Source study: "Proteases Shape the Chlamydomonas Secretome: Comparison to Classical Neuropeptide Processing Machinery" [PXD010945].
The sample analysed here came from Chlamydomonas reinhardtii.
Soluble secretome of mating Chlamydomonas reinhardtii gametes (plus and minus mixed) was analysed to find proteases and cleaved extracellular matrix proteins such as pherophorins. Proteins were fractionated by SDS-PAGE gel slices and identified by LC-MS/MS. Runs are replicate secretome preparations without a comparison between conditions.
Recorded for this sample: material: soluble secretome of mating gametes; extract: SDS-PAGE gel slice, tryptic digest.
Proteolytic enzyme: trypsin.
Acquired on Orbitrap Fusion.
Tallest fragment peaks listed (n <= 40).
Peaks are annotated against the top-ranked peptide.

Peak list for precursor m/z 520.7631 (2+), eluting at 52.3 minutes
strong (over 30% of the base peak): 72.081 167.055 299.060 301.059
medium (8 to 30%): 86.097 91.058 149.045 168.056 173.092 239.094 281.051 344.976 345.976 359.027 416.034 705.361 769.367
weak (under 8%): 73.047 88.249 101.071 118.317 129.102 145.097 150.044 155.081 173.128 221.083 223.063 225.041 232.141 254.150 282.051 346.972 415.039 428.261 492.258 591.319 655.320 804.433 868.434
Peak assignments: 232.141 [y2] | 492.258 [y4] | 655.320 [y5] | 769.367 [y6] | 868.434 [y7] | 173.092 [b2] | 428.261 [y4-CH4SO] | 804.433 [y7-CH4SO] | 155.081 [b2-H2O] | 254.150 [b3-H2O] | 145.097 [a2] | 72.081 [imm(V)] | 86.097 [imm(L/I)]
Candidate peptides:
1. ATVNYLM[Oxidation]GR	firm
PTMs: oxidation on M7
Calculated mass: 1039.5121 Da
Precursor error: -0.4 ppm
Share of listed intensity explained: 27%
From protein: Uncharacterized protein (CHLRE_10g434800v5, A8IAT1)
Species: Chlamydomonas reinhardtii
Stretches of unproven order: A1-T2, L6-M7, G8-R9